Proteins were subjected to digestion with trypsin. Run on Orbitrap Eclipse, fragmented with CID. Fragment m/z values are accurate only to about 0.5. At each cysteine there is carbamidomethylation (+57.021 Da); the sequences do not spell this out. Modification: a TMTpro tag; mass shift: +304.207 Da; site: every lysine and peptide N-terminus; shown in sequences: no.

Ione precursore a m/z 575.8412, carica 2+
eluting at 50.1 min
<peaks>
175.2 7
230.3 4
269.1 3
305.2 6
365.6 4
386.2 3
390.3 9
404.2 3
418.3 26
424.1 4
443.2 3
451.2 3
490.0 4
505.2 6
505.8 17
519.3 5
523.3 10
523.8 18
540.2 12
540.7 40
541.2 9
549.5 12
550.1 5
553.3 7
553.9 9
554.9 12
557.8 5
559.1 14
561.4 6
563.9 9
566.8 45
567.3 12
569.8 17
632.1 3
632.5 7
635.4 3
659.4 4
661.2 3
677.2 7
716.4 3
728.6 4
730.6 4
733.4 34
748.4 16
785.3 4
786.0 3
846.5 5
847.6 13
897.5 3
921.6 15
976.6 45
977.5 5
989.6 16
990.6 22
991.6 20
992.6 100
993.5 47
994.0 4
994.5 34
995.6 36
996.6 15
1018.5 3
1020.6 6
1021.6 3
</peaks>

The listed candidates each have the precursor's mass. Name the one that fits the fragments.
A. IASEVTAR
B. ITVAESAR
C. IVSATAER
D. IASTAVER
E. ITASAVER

E; ITASAVER.

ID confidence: firm, 99%
Annotation:
175.2	y(1)
386.2	y(3)-NH3
390.3	a(1)
418.3	b(1)
519.3	b(2)
561.4	y(5)
566.8	prec-H2O²⁺
659.4	b(4)-H2O
716.4	y(7)-NH3
730.6	b(5)-H2O
733.4	y(7)
748.4	b(5)
847.6	b(6)
976.6	b(7)
977.5	b(7) isotope